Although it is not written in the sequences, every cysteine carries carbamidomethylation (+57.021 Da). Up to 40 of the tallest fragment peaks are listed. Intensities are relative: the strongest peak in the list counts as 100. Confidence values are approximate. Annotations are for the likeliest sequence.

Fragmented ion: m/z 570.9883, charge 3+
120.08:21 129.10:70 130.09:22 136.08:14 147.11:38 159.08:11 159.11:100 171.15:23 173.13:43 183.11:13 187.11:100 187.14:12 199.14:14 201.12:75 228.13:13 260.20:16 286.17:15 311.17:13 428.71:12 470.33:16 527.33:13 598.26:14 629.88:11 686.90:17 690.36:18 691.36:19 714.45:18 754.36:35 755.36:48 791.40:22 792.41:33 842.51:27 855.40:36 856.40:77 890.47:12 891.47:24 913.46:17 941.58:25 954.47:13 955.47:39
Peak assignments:
120.08 → imm. F
129.10 → y1-H2O+
130.09 → y1-NH3+
147.11 → y1+
187.14 → y3++
260.20 → y2+
311.17 → a3+
470.33 → y4+
629.88 → y11++
686.90 → y12++
941.58 → y8-NH3+
Top candidate: [-17.0265]-QNINGDKFNVKPILK
How sure: 90%
Next best: -
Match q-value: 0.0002
Precursor neutral mass: 1709.943 Da
Order not shown by the fragments: Q1-I3, G5-K11
Looks chimeric with: SVVTGVEM[+15.9949]FR (2+, m/z 570.79): b2+ 187.11, b3+ 286.17, y4+ 598.26, y6+ 754.36, y7+ 855.40, y8+ 954.47

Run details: The digestion used trypsin. Measured on Orbitrap Exploris 480 (HCD).